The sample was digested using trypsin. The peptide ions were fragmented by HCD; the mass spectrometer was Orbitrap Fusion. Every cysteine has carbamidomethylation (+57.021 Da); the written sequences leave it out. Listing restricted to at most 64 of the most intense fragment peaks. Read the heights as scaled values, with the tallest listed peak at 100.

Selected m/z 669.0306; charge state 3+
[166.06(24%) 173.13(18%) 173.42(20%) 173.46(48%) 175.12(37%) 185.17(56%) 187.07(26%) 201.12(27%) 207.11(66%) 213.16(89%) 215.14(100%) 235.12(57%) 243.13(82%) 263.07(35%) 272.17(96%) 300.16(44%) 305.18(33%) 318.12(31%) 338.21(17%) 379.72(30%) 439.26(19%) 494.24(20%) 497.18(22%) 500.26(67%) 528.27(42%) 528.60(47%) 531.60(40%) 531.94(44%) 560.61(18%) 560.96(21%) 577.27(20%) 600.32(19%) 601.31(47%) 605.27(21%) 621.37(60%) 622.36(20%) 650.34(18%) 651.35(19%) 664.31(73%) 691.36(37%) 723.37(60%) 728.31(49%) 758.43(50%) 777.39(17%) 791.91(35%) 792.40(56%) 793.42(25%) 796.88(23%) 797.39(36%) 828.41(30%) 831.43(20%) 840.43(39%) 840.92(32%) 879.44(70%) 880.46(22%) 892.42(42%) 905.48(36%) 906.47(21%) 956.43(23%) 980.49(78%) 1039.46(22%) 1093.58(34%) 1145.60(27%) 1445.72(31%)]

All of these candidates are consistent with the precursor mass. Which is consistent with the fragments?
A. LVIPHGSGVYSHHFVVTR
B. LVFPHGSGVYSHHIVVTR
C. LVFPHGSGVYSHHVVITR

LVIPHGSGVYSHHFVVTR, labeled A. Looking at matched b and y ions, we get 11 for A, 3 for B and 3 for C.

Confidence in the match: near certain
Explained peaks: y1+ = 175.12, a2+ = 185.17, b2+ = 213.16, y6++ = 379.72, y5+ = 621.37, y11++ = 651.35, y13++ = 723.37, y6+ = 758.43, y14++ = 791.91, y14++ M+1 = 792.40, y15-H2O++ = 831.43, y15++ = 840.43, y9+ = 1145.60, y13+ = 1445.72
Likely co-fragmented peptide: ELLTSTGETVTGK, 2+, precursor 668.35. Ions: b2+ = 243.13, y3+ = 305.18, y7+ = 691.36, y9+ = 879.44, y10+ = 980.49, y11+ = 1093.58